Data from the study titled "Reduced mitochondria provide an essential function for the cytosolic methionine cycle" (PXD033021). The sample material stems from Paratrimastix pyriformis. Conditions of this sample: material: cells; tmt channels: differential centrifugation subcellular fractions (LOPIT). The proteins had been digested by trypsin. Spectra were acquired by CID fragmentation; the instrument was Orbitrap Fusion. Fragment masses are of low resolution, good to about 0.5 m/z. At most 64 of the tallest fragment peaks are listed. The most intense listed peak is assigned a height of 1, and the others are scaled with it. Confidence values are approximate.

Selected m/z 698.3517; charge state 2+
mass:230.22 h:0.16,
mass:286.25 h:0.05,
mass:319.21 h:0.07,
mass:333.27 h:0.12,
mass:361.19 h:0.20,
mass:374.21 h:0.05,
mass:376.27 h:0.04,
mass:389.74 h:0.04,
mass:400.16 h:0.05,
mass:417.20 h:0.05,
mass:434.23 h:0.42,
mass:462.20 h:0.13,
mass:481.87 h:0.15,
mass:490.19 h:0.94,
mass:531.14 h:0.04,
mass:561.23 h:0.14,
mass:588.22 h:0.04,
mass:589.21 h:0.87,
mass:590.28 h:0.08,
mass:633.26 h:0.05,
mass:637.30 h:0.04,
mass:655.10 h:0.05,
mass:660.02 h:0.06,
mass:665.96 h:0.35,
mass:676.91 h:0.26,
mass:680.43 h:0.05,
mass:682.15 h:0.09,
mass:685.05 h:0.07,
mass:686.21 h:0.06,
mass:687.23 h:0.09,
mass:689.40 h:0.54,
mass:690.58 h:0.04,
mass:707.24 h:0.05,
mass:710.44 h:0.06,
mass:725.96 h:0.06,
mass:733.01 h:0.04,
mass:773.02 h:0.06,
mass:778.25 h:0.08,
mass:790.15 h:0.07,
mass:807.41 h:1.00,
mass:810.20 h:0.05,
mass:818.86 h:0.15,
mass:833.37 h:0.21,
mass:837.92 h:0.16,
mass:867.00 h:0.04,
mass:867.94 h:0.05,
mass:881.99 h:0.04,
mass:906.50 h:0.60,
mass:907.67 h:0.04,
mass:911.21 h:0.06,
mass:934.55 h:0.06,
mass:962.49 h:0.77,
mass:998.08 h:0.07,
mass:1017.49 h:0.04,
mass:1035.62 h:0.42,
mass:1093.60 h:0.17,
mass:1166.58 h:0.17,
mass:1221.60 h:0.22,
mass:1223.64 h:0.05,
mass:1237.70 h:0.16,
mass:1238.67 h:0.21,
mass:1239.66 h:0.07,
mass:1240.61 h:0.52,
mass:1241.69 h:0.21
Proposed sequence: [TMT6plex]-MEVPFEMQR (confidence 99%)
Modifications: a TMT 6/10/11-plex tag on the N-terminus | Formula: C58[13C]4H99N14[15N]O17S2 | Monoisotopic mass: 1394.6889 Da | Error: -0.1 ppm | Explained intensity: 63% | Cleavages seen: 8 of 8 | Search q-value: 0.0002 | Source protein: ATP-dependent RNA helicase RhlE (PAPYR_6451, A0ABQ8UGM7) | Location: 1526-1534 | Taxon: Paratrimastix pyriformis
Peak annotations: y3 at 434.23 | y5 at 710.44 | y6 at 807.41 | y7 at 906.50 | y8 at 1035.62 | b1 at 361.19 | b2 at 490.19 | b3 at 589.21 | b5 at 833.37 | b6 at 962.49 | b7 at 1093.60 | b8 at 1221.60 | y2-NH3 at 286.25 | y3-NH3 at 417.20 | y8-H2O at 1017.49 | a1 at 333.27 | a2 at 462.20 | a3 at 561.23 | a6 at 934.55 | prec-H2O(2+) at 689.40 | b3+i at 590.28 | y7+i at 907.67